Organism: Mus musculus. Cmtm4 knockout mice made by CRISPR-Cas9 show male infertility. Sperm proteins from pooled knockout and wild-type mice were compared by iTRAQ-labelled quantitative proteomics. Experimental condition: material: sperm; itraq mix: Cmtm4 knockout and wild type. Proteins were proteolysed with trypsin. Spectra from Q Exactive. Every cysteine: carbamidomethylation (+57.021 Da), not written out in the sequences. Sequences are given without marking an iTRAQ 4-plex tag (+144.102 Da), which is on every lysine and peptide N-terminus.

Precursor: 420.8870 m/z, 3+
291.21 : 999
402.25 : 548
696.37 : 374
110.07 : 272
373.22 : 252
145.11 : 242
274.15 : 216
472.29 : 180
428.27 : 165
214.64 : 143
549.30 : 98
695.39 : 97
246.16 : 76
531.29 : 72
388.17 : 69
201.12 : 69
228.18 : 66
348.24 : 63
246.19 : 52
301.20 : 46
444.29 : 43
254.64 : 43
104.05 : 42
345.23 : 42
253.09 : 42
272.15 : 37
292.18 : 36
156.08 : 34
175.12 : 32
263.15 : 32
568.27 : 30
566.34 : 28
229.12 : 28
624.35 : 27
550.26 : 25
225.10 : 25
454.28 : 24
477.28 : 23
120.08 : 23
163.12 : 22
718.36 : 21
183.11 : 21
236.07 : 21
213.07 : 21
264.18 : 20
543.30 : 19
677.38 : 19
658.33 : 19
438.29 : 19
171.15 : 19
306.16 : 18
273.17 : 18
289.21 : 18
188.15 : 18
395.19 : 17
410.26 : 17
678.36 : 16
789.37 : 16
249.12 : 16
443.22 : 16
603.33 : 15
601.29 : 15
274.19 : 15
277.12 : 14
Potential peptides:
1) EVVMDDHK, 0.99
Mods: only the fixed ones | Formula: C48[13C]6H89N13[15N]2O17S | Monoisotopic mass: 1259.6424 Da | Mass error: -2.5 ppm | Intensity explained: 58% | Bond coverage: 7 of 7 | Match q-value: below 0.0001 | Order not fixed by the main ion series: none
Peak identities:
  104.05 imm M
  110.07 imm H
  145.11 whole tag
  214.64 y2^2
  225.10 int(DH-28)
  246.16 a1
  253.09 int(DH)
  263.15 y3-18^2
  272.15 y3^2
  274.15 b1
  274.19 y1-17
  291.21 y1
  345.23 a2
  373.22 b2
  395.19 y5^2
  410.26 y2-18
  428.27 y2
  444.29 a3
  454.28 b3-18
  472.29 b3
  543.30 y3
  603.33 b4
  658.33 y4
  718.36 b5
  789.37 y5